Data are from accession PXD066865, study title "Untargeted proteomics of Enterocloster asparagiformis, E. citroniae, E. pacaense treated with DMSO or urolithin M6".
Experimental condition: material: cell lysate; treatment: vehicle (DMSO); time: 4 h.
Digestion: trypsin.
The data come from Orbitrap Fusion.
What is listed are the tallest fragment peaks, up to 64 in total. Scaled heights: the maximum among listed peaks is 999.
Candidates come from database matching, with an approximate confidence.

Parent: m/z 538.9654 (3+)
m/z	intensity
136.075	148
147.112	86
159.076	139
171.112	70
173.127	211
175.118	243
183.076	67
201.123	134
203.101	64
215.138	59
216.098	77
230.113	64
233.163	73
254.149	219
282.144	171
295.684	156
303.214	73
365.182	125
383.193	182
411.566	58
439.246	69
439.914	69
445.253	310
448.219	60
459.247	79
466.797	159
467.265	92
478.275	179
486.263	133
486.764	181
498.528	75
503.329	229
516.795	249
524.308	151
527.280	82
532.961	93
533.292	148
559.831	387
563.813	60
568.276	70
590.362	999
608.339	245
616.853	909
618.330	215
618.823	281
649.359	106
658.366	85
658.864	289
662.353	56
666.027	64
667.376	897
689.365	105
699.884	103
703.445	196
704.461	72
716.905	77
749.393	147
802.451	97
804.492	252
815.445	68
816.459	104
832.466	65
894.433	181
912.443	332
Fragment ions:
mz,ion
175.118,y1
303.214,y2
503.329,y4
590.362,y5
295.684,y5++
703.445,y6
804.492,y7
466.797,y8++
524.308,y9++
559.831,y10++
616.853,y11++
667.376,y12++
445.253,y12+++
716.905,y13++
478.275,y13+++
183.076,b2
282.144,b3
383.193,b4
568.276,b6
912.443,b9
608.339,y11-NH3++
658.366,y12-H2O++
658.864,y12-NH3++
365.182,b4-H2O
894.433,b9-H2O
254.149,a3
532.961,precursor-H2O+++
533.292,precursor-NH3+++
171.112,internal AV
173.127,internal VT-CO
201.123,internal VT
215.138,internal TI
216.098,internal TN
Match: (pyro)-QAVTNADKTISSIKR (high, 99%)
Precursor error: +0.4 ppm
Cleavages seen: 12 of 14
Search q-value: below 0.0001
Neutral mass: 1613.874 Da
Residues whose order the peaks leave open: Q1-A2, S12-I13